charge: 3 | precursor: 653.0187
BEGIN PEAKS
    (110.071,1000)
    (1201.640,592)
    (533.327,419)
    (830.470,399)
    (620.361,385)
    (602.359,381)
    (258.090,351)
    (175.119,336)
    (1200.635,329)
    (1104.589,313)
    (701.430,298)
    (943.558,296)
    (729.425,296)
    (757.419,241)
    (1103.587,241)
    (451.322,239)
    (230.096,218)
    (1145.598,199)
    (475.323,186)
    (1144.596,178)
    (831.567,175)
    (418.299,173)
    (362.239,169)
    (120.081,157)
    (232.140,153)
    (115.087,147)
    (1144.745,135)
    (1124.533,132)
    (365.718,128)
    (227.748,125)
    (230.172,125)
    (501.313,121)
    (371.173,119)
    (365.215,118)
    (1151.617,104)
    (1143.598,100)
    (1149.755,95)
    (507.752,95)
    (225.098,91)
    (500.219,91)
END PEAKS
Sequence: (tmtpro)-LDSHPC(cam)LEVTAAALR
Reliability: 90%
PTMs: a TMTpro tag on the N-terminus and carbamidomethylation on C6 | Mass error: -4.1 ppm | Intensity explained: 66% | Backbone bonds with an ion: 11 of 14 | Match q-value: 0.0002 | Measured neutral mass: 1956.034 Da
Labelled peaks:
175.119: y1 +R
501.313: y5
602.359: y6 +T
701.430: y7 +V
830.470: y8 +E
943.558: y9 +L
1103.587: y10 +C(cam)
1200.635: y11 +P
418.299: b1 +(tmtpro)-L
533.327: b2 +D
620.361: b3 +S
757.419: b4 +H
507.752: b6^2+ +PC(cam)
729.425: a4
225.098: internal SH
230.096: internal PC(cam)-CO
258.090: internal PC(cam)
371.173: internal PC(cam)L
500.219: internal PC(cam)LE
110.071: H immonium
1104.589: y10 isotope

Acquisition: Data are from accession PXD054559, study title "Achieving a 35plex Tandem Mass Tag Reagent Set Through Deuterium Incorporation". Taxonomy: Homo sapiens. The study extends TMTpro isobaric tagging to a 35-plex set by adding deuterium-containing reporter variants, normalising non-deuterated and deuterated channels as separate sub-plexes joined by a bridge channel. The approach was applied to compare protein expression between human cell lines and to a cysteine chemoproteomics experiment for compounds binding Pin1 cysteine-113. Conditions of this sample: material: cells. Peptides were generated by digestion with trypsin. Precursor fragmentation: HCD.